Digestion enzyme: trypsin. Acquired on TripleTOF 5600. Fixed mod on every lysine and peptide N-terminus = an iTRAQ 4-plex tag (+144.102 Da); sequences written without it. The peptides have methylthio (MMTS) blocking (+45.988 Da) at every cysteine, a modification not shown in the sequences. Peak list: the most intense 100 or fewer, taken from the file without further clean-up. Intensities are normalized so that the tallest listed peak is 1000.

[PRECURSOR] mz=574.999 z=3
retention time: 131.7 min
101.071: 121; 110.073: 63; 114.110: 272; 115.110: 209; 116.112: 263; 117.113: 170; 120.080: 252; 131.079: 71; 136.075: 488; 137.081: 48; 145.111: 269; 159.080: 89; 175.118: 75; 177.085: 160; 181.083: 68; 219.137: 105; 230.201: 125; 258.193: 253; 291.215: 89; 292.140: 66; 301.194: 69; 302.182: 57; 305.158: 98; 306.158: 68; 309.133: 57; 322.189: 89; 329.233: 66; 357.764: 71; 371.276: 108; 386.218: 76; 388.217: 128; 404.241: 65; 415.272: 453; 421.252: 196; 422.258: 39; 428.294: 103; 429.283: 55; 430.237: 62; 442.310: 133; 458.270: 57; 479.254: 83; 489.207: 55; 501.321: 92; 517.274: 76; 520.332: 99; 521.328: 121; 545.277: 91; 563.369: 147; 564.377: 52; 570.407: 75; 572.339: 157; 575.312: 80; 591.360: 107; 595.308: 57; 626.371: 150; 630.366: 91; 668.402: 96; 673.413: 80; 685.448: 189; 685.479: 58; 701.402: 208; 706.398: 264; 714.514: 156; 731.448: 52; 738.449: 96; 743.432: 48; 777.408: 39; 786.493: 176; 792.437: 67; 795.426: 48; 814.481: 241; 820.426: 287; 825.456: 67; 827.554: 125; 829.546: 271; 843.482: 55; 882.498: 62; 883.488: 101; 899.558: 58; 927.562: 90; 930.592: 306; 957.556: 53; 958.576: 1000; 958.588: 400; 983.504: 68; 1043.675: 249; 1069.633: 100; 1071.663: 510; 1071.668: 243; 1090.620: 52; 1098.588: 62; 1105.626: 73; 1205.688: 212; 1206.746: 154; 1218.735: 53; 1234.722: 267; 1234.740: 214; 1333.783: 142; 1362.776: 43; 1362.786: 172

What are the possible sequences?
LALKDEIYQIASA
Posterior probability: 99%

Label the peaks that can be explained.
y2 (177.085), b1 (258.193), b2 (329.233), b3 (442.310), b4 (714.514), b4(2+) (357.764), b5 (829.546), b5(2+) (415.272), b6 (958.576), b7 (1071.663), b8 (1234.722), b9 (1362.786), b10(2+) (738.449), a1 (230.201), a7 (1043.675), int KDE (517.274), Imm-Q (101.071), Imm-Y (136.075), whole tag (145.111), reporter ion (114.110), reporter ion (115.110), reporter ion (116.112), reporter ion (117.113)

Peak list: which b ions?
b1, b2, b3, b4, b5, b6, b7, b8, b9 and b10.